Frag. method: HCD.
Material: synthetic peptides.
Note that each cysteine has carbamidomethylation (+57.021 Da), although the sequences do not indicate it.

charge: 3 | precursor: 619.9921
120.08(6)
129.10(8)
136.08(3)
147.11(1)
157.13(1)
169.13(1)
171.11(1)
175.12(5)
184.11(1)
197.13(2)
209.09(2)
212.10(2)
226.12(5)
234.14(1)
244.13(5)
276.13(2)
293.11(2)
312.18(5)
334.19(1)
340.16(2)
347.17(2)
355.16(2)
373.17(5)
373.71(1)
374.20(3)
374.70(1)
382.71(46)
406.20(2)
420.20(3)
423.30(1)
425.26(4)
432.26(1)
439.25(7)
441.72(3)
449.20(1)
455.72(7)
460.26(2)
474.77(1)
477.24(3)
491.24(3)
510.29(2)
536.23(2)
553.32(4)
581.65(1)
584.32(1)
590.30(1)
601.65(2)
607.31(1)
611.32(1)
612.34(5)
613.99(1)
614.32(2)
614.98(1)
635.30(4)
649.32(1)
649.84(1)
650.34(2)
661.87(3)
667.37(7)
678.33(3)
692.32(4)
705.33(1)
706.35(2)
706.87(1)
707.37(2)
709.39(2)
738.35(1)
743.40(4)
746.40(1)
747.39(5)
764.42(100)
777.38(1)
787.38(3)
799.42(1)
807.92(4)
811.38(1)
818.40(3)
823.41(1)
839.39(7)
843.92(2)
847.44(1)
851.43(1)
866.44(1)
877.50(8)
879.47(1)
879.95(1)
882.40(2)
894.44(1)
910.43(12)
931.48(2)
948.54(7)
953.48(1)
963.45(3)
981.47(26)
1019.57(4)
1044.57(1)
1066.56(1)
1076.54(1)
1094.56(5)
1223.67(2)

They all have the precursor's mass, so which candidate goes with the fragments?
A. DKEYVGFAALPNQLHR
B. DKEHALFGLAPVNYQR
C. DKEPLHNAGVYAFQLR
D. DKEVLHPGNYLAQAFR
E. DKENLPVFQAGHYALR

Candidate A. The number of matched b and y ions is 30 for A, 7 for B, 5 for C, 5 for D and 5 for E.

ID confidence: near certain, 99%
What each peak is:
ion	m/z
y6	764.42
y6²⁺	382.71
b9	981.47
b8	910.43
y7	877.50
y5	667.37
b7	839.39
y8	948.54
b8²⁺	455.72
y7²⁺	439.25
immonium F	120.08
b2-H2O	226.12
y1	175.12
b2	244.13
b10	1094.56
y11²⁺	612.34
y6-NH3	747.39
y2	312.18
b3	373.17
y4	553.32
y14²⁺	807.92
y3	425.26
y9	1019.57
b5	635.30
b6	692.32
y13²⁺	743.40
b9²⁺	491.24
y12²⁺	661.87
b7²⁺	420.20
immonium Y	136.08
b9-H2O	963.45
precursor-NH3³⁺	614.32
y9²⁺	510.29
internal GFAA	347.17
b3-H2O	355.16
internal PN	212.10
internal PNQ	340.16
internal GFA	276.13
y5-NH3	650.34
internal EY	293.11
y11	1223.67
y15³⁺	581.65
y8²⁺	474.77
precursor-H2O³⁺	613.99
a9	953.48
internal PN-CO	184.11
y5²⁺	334.19
a5	607.31
b10-H2O	1076.54
a10	1066.56
internal EYVG	449.20